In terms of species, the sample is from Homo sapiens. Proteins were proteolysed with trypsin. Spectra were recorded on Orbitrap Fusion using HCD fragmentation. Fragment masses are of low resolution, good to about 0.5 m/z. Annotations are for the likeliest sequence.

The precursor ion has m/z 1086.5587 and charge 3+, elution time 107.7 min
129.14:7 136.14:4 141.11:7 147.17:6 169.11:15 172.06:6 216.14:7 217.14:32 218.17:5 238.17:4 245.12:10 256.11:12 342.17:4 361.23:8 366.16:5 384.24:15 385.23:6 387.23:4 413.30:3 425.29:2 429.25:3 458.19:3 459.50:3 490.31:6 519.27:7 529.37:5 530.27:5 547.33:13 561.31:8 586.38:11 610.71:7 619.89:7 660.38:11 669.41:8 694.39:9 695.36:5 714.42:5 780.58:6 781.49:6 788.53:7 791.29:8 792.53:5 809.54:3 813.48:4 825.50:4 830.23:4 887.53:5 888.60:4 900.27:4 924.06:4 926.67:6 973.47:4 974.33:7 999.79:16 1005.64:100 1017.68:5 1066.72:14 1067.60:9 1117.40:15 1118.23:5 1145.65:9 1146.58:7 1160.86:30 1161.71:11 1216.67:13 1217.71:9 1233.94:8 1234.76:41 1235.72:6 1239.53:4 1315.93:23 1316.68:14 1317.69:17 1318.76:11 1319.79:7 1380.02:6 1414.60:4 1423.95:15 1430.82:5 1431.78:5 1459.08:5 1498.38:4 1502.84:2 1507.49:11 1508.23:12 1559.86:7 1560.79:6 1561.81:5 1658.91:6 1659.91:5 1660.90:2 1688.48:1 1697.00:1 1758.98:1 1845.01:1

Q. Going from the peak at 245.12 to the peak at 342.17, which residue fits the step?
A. With a residue mass of 97.05, proline (P) matches the gap of 97.05.

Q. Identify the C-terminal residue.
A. It is lysine (K).

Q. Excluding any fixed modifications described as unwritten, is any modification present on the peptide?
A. Negative.

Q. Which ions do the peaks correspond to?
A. 147.17 [y1] | 361.23 [y3] | 490.31 [y4] | 561.31 [y5] | 660.38 [y6] | 788.53 [y7] | 887.53 [y8] | 1145.65 [y10] | 1216.67 [y11] | 1317.69 [y12] | 1430.82 [y13] | 1559.86 [y14] | 780.58 [y14++] | 1658.91 [y15] | 830.23 [y15++] | 1845.01 [y17] | 973.47 [y18++] | 1066.72 [y20++] | 1117.40 [y21++] | 1160.86 [y22++] | 1233.94 [y23++] | 1315.93 [y24++] | 1380.02 [y25++] | 1459.08 [y27++] | 1507.49 [y28++] | 1005.64 [y28+++] | 245.12 [b2] | 342.17 [b3] | 413.30 [b4] | 791.29 [b7] | 129.14 [y1-H2O] | 217.14 [a2] | 136.14 [Y immonium] | 1146.58 [y10 iso1] | 1217.71 [y11 iso1] | 1318.76 [y12 iso1] | 1431.78 [y13 iso1] | 1560.79 [y14 iso1] | 1659.91 [y15 iso1]

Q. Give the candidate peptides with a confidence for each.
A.
- MIPASQYFSTGETSVVELTAEEVKVAETIK - almost certain